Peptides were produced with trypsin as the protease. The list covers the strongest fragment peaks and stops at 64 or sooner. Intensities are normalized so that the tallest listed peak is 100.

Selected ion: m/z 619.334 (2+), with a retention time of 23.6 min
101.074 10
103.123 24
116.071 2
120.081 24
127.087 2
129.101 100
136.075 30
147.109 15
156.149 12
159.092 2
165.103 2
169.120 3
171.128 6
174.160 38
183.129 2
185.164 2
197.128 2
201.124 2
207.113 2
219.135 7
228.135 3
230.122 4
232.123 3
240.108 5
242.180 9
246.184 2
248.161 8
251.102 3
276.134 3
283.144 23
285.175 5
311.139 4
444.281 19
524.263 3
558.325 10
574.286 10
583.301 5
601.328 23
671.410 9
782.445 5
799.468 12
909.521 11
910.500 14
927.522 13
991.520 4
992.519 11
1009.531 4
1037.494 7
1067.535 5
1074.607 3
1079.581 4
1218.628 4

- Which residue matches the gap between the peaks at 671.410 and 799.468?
  Delta = 128.058; match: glutamine (Q) (residue mass 128.059).

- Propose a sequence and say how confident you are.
  YFQQLNPVTK [near certain]

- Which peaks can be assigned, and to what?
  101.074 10 unknown
103.123 24 unknown
116.071 2 unknown
120.081 24 Imm-F
127.087 2 unknown
129.101 100 y1-H2O
136.075 30 Imm-Y
147.109 15 unknown
156.149 12 unknown
159.092 2 unknown
165.103 2 unknown
169.120 3 unknown
171.128 6 unknown
174.160 38 unknown
183.129 2 unknown
185.164 2 unknown
197.128 2 unknown
201.124 2 unknown
207.113 2 unknown
219.135 7 unknown
228.135 3 unknown
230.122 4 unknown
232.123 3 unknown
240.108 5 unknown
242.180 9 unknown
246.184 2 unknown
248.161 8 y2
251.102 3 unknown
276.134 3 unknown
283.144 23 a2
285.175 5 unknown
311.139 4 b2
444.281 19 y4
524.263 3 unknown
558.325 10 y5
574.286 10 unknown
583.301 5 unknown
601.328 23 unknown
671.410 9 y6
782.445 5 y7-NH3
799.468 12 y7
909.521 11 y8-H2O
910.500 14 y8-NH3
927.522 13 y8
991.520 4 unknown
992.519 11 unknown
1009.531 4 unknown
1037.494 7 unknown
1067.535 5 unknown
1074.607 3 unknown
1079.581 4 unknown
1218.628 4 unknown

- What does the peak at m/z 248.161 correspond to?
  It is y2 at m/z 248.161: the last 2 residues (TK), charge 1+.

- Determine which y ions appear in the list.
  y2, y4, y5, y6, y7 and y8.